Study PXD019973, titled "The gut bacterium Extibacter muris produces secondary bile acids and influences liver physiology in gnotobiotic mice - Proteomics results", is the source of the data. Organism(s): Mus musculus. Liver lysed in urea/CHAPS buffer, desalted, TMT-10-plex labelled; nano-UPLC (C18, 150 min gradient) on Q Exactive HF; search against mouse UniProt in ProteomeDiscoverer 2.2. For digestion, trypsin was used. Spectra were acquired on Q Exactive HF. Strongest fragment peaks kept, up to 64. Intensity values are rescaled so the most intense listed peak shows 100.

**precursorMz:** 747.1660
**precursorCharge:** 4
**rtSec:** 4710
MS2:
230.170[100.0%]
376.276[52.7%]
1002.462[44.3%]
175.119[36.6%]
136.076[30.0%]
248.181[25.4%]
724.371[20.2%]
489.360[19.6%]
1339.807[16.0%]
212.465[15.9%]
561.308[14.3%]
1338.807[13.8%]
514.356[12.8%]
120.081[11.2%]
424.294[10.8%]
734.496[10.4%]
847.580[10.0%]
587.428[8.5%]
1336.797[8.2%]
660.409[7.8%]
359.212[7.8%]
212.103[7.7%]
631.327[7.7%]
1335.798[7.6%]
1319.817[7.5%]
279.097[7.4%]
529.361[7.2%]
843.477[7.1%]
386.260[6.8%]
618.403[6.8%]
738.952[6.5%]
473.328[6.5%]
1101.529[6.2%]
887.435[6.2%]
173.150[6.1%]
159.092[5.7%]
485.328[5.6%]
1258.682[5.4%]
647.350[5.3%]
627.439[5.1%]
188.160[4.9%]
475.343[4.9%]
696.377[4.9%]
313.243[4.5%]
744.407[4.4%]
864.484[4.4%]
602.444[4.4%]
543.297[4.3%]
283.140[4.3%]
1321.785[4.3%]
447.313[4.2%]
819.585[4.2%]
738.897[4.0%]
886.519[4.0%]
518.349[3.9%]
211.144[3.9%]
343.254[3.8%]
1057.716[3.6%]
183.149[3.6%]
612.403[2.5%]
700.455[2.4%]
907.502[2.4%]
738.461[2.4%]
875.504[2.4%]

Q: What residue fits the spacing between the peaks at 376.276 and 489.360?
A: Subtraction gives 113.084, which matches the residue mass of leucine or isoleucine (L/I) (113.084).

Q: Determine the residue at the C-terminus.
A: Lysine [K].

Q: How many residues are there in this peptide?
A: Its length is 20 residues.

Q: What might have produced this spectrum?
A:
* [+229.1629]-ETTYYDVLGVK[+229.1629]PNATQEELK[+229.1629] - very high

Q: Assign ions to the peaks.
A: y1 (376.276) | y2 (489.360) | y3 (618.403) | y5 (875.504) | y9 (1258.682) | y12^2 (886.519) | b1 (359.212) | b3 (561.308) | b4 (724.371) | b5 (887.435) | b6 (1002.462) | b7 (1101.529) | b11^2 (864.484) | b3-H2O (543.297) | a4 (696.377) | int PNA (283.140) | int GVK[+229.1629] (514.356) | int LGVK[+229.1629] (627.439) | immonium Y (136.076) | whole tag (230.170)
Likely interfering peptide: [+229.1629]-K[+229.1629]FLPLFDR, 2+, precursor 747.47. Ions: y1 (175.119) | y5 (647.350) | b2 (734.496) | b3 (847.580) | y7 (907.502) | b5 (1057.716) | b7 (1319.817)